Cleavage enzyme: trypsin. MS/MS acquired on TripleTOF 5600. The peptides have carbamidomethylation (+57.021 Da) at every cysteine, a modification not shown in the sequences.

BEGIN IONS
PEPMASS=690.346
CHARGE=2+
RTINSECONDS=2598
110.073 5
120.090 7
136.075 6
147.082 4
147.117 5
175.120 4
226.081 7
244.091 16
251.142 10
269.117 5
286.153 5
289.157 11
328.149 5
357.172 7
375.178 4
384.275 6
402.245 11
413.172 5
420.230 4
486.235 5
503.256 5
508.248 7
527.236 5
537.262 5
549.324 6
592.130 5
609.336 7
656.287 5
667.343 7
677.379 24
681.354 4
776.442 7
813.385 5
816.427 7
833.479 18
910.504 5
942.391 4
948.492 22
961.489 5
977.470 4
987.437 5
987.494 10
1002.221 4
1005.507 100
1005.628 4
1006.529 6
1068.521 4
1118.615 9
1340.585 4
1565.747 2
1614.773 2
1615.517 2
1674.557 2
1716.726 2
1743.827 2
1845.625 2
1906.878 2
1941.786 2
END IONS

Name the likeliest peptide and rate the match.
SSSIGN[Deamidated]GVQFLNR 0.99

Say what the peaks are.
175.120 [y1+] | 244.091 [b3-H2O+] | 289.157 [y2+] | 357.172 [b4-H2O+] | 402.245 [y3+] | 503.256 [y9++] | 549.324 [y4+] | 677.379 [y5+] | 681.354 [parent-H2O++] | 776.442 [y6+] | 813.385 [b9-H2O+] | 816.427 [y7-NH3+] | 833.479 [y7+] | 948.492 [y8+] | 1005.507 [y9+] | 1118.615 [y10+]

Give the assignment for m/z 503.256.
m/z 503.256 = y9++; the last 9 residues (GNGVQFLNR), charge 2+.

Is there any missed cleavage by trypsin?
No missed sites.

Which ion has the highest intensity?
m/z 1005.507 is y9+: the last 9 residues (GNGVQFLNR), charge 1+.